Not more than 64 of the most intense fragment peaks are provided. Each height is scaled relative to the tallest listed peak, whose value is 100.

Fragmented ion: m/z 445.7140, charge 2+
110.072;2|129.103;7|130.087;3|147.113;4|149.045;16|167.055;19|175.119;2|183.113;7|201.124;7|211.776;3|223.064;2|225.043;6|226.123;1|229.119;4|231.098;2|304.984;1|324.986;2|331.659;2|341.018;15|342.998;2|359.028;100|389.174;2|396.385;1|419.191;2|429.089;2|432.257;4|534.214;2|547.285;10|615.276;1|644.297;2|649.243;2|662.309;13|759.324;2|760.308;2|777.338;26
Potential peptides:
1. LDDDREK | near certain
Precursor mass error: -0.8 ppm
Intensity explained: 31%
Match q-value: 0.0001
Species: Bacillus subtilis
Neutral mass: 889.413 Da
Residues whose order the peaks leave open: none
Annotation: y1+ at 147.113; y3+ at 432.257; y4+ at 547.285; y5+ at 662.309; y5++ at 331.659; y6+ at 777.338; y6++ at 389.174; b2+ at 229.119; b5+ at 615.276; y1-H2O+ at 129.103; y1-NH3+ at 130.087; y5-H2O+ at 644.297; y6-H2O+ at 759.324; y6-NH3+ at 760.308; a2+ at 201.124

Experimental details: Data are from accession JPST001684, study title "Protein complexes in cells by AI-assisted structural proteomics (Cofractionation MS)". Organism of origin: Bacillus subtilis subsp. subtilis str. 168. Conditions of this sample: strain: 168. Digested with trypsin. Acquired on Q Exactive.